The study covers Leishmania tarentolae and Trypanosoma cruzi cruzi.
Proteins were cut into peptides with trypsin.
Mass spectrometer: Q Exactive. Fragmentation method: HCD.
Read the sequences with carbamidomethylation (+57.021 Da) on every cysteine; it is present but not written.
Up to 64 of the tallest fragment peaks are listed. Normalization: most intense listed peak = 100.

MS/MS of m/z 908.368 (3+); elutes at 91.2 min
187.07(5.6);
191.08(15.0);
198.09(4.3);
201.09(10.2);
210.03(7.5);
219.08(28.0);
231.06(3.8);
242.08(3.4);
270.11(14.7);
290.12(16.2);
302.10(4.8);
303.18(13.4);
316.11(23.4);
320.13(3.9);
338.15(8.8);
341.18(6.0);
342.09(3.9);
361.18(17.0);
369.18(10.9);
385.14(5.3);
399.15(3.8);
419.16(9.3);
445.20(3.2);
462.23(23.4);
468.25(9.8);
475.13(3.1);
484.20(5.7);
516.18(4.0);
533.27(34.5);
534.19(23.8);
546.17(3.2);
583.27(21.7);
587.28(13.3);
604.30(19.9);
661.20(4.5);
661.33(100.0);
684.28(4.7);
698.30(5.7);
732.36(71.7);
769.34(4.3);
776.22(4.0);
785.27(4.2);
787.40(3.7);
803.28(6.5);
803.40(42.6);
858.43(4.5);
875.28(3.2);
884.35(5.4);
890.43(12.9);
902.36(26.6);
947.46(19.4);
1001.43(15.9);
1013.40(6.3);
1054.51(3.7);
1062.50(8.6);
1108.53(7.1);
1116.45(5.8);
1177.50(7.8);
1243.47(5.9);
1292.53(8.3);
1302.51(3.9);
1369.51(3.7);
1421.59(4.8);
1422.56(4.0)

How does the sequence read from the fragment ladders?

Given a precursor m/z of 908.368 and a charge of 3+, the neutral mass equals 2722.082 Da.

Reading the y ions from the C-terminus, with water plus a proton (19.018) as the start:
y(n) 361.18: +342.16 = a gap consistent with R + W
y(n) 462.23: +101.05 = T
y(n) 533.27: +71.04 = A
y(n) 604.30: +71.03 = A
y(n) 661.33: +57.03 = G
y(n) 732.36: +71.03 = A
y(n) 803.40: +71.04 = A
y(n) 890.43: +87.03 = S
y(n) 947.46: +57.03 = G
y(n) 1177.50: +230.04 = perhaps D + D
y(n) 1292.53: +115.03 = D
y(n) 1421.59: +129.06 = E
Going from the last y ion to the whole peptide (MH+): 1301.50 = residues left unassigned

b ladder, read from the N-terminal end, beginning with a proton (1.007):
b2 219.08: +218.07 = a gap consistent with A + M(+15.99), or M + S
b3 290.12: +71.04 = A
b4 419.16: +129.04 = E
b5 534.19: +115.03 = D
b(n) 803.28: +269.09 = residues left unassigned
b(n) 902.36: +99.08 = V
b(n) 1001.43: +99.07 = V
b(n) 1116.45: +115.02 = D
b(n) 1302.51: +186.06 = a gap consistent with W, or A + D, or E + G

The steps fix [218.07]AED[269.09]VVD[186.06]ED[230.04]GSAAGAAT[342.16], where a mass stands for residues that they leave open.

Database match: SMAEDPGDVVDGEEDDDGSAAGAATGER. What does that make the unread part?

SM accounts for the 218.07 gap (calc. 218.073).
PGD accounts for the 269.09 gap (calc. 269.101).
GE accounts for the 186.06 gap (calc. 186.064).
DD accounts for the 230.04 gap (calc. 230.054).
GER accounts for the 342.16 gap (calc. 342.165).
Total: 2722.078 Da calculated, 2722.082 Da from the precursor.

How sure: 99%
Peak annotations: 187.07 is internal GE, 191.08 is a(2), 201.09 is internal AE, 219.08 is b(2), 231.06 is internal DD, 270.11 is internal DPG, 290.12 is b(3), 302.10 is internal DGE, 316.11 is internal AED, 361.18 is y(3), 369.18 is internal PGDV, 385.14 is internal DPGD, 399.15 is internal EDPG, 419.16 is b(4), 445.20 is y(4)-NH3, 462.23 is y(4), 468.25 is internal PGDVV, 475.13 is internal EDDD, 516.18 is b(5)-H2O, 533.27 is y(5), 534.19 is b(5), 583.27 is internal PGDVVD, 587.28 is y(6)-NH3, 604.30 is y(6), 661.33 is y(7), 732.36 is y(8), 785.27 is b(8)-H2O, 803.28 is b(8), 803.40 is y(9), 890.43 is y(10), 902.36 is b(9), 947.46 is y(11), 1001.43 is b(10), 1116.45 is b(11), 1177.50 is y(13), 1292.53 is y(14), 1302.51 is b(13), 1421.59 is y(15)